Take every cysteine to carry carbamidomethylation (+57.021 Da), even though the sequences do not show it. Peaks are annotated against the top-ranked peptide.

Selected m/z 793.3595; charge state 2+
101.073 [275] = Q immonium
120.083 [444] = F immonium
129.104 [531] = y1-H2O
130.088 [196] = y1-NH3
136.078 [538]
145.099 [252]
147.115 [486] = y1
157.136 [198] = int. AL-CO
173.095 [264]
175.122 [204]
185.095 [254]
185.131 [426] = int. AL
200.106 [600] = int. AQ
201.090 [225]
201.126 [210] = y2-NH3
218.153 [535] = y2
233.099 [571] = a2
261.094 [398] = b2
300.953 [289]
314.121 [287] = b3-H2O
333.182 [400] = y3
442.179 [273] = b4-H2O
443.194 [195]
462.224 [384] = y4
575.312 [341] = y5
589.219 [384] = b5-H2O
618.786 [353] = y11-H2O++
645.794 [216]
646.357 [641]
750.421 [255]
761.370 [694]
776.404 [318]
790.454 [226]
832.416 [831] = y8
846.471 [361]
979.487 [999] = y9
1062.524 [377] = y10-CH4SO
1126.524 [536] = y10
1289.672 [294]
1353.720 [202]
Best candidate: EMAQM(+15.99)FADALEDAK, probability 99%
Mods: oxidation on M5; Monoisotopic mass: 1584.6800 Da; Error: +15.4 ppm; Share of listed intensity explained: 65%; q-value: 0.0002; Order taken from the database: E1-M2, A3-Q4, A7-A9

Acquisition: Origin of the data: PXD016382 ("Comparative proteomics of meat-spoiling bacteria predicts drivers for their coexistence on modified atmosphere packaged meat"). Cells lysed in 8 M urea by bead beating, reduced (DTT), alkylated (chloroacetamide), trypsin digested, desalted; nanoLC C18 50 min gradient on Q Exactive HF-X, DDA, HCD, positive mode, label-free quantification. Conditions of this sample: material: bacterial cells; medium: meat simulation medium; time: exponential growth phase. The proteins had been digested by trypsin. Fragment spectra were generated by HCD and measured on Q Exactive HF-X.